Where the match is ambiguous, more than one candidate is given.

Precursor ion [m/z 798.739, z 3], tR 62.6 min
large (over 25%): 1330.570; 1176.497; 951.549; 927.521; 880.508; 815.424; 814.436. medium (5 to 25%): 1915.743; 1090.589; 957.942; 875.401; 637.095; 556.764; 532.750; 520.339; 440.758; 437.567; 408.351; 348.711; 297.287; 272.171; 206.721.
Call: (cam)-KGSSEESLGEDPGLAPEPLPTVK
Estimated probability: 10%
Could also be: K(cam)GSSEESLGEDPGLAPEPLPTVK (confidence 5%); KGSSE(cam)ESLGEDPGLAPEPLPTVK (confidence 5%); KGSSEE(cam)SLGEDPGLAPEPLPTVK (confidence 5%); something unlisted (confidence 75%)
Positional isomers that this scan does not fully resolve.
Observed mass: 2393.195 Da
Explained peaks for the leading candidate:
m/z 440.758: y8++
m/z 875.401: b8
m/z 880.508: y8
m/z 951.549: y9
m/z 1176.497: b11
m/z 1330.570: b13

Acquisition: The sample material stems from Homo sapiens. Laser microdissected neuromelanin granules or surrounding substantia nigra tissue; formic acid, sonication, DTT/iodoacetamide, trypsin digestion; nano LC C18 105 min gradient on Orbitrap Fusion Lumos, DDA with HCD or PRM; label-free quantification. Enzyme used for proteolysis: trypsin. Data were collected with HCD fragmentation on Orbitrap Fusion Lumos.